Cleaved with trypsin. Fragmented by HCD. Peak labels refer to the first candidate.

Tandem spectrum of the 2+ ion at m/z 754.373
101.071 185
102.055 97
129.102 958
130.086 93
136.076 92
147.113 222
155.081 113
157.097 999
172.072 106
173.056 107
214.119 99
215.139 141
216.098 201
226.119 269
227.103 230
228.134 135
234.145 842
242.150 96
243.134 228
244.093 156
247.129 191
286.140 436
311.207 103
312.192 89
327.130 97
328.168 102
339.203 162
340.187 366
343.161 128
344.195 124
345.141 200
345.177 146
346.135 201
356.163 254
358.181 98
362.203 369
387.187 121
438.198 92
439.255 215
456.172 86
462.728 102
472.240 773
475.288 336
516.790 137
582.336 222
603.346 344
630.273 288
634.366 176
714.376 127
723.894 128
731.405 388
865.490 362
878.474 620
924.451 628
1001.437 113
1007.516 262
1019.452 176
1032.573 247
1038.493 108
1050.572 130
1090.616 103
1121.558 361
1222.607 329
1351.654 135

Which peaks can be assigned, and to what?
147.113 → y1
234.145 → y2
362.203 → y3
475.288 → y4
603.346 → y5
731.405 → y6
878.474 → y7
1007.516 → y8
1121.558 → y9
1222.607 → y10
1351.654 → y11
157.097 → b1
286.140 → b2
387.187 → b3
630.273 → b5
130.086 → y1-NH3
344.195 → y3-H2O
345.177 → y3-NH3
714.376 → y6-NH3
129.102 → a1
216.098 → internal-TN
242.150 → internal-QL
244.093 → internal-NE
327.130 → internal-ETN-H2O
345.141 → internal-ETN
101.071 → Q immonium
102.055 → E immonium

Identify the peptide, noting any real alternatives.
{"(carb)-LETNEFQQLQSK": "secure"}

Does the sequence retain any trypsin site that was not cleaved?
Missed sites: 0.

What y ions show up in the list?
y1, y2, y3, y4, y5, y6, y7, y8, y9, y10 and y11.

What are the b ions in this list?
b1, b2, b3 and b5.

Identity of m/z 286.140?
The signal at m/z 286.140 is annotated b2: the first 2 residues (LE), charge 1+.